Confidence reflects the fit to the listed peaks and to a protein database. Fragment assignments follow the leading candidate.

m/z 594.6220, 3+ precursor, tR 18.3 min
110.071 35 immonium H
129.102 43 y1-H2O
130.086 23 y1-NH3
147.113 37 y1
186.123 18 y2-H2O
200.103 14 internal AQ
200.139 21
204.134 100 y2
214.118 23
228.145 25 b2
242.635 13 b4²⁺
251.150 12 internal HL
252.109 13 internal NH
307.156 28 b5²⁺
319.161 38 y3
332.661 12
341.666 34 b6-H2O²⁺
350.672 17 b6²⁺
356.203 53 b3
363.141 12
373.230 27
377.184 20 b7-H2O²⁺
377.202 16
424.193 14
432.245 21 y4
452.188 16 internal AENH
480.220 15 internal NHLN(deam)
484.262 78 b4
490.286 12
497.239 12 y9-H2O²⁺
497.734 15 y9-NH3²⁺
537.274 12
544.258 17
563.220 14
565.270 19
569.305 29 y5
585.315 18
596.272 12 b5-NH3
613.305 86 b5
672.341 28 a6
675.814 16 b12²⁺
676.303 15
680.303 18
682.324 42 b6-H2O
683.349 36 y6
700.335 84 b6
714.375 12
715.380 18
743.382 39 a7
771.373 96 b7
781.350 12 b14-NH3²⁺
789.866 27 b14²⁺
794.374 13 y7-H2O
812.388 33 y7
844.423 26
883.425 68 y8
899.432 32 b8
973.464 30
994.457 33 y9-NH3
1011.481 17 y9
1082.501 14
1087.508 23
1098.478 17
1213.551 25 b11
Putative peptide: RAQQESAQAENHLN(deam)GK (confidence 0.99)
Elemental formula: C71H116N26O28
Mass error: -0.6 ppm
Intensity explained: 78%
Bond coverage: 14 of 15
From protein: Intraflagellar transport protein 43 homolog (IFT43, Q96FT9)
Order not fixed by the main ion series: R1-A2

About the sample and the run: Sampled organism(s): Homo sapiens. The sample: clinical group: histologically normal; time: adult; material: testis; extract: basic reversed-phase peptide fractionation; method: basic reversed-phase fractionation, LTQ Orbitrap Elite; fraction: 09. Proteolytic enzyme: trypsin. Peptide fragmentation: HCD.